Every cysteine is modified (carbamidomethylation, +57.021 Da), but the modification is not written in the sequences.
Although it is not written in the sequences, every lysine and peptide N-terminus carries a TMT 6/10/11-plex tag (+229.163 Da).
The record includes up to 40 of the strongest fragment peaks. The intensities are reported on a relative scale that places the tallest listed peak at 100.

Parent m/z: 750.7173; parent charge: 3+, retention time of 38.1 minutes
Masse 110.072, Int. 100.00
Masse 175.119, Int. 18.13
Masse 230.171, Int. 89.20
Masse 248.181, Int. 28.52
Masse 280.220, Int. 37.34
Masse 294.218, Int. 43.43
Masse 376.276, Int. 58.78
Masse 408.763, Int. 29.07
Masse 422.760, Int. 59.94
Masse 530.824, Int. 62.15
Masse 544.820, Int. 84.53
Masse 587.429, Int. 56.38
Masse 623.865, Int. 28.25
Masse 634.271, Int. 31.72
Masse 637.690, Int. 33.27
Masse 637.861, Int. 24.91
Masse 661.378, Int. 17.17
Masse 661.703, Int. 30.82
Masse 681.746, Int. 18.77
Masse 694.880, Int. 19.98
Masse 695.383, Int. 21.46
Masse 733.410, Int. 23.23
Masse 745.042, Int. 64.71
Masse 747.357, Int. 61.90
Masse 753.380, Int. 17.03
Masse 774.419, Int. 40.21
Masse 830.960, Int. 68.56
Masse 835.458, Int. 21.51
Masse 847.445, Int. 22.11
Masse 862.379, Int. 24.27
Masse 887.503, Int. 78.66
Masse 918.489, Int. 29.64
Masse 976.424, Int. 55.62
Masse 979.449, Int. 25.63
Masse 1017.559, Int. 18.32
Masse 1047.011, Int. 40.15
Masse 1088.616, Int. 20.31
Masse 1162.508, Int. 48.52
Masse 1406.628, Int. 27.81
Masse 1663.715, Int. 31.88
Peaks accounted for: y1+ 175.12 | intact tag 230.17 | b1++ 294.22 | b3++ 422.76 | b5++ 544.82 | b1+ 587.43 | y5+ 634.27 | b6++ 637.86 | b7++ 694.88 | b7++ isotope 695.38 | parent-NH3+++ 745.04 | y6+ 747.36 | y7+ 862.38 | y8+ 976.42 | y9+ 1162.51 | y11+ 1406.63 | y13+ 1663.72
What it could be:
1. KPCPFWNDINQCGR (99%)
Formula: C93[13C]8H154N26[15N]2O26S2
Calculated monoisotopic mass: 2249.1240 Da
Precursor mass error: +2.7 ppm
Matched intensity: 47%
Bond coverage: 8 of 13
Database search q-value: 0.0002
Precursor neutral mass: 2249.130 Da
Stretches of unproven order: P2-C3, P4-F5, N10-G13

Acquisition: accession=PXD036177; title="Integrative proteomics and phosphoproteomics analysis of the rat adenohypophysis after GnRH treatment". The sample was obtained from Rattus norvegicus. The sample: material: adenohypophysis; multiplexed conditions: negative control and GnRH (gonadorelin) treated. Enzyme: trypsin. Instrument = Q Exactive HF; fragmentation = HCD.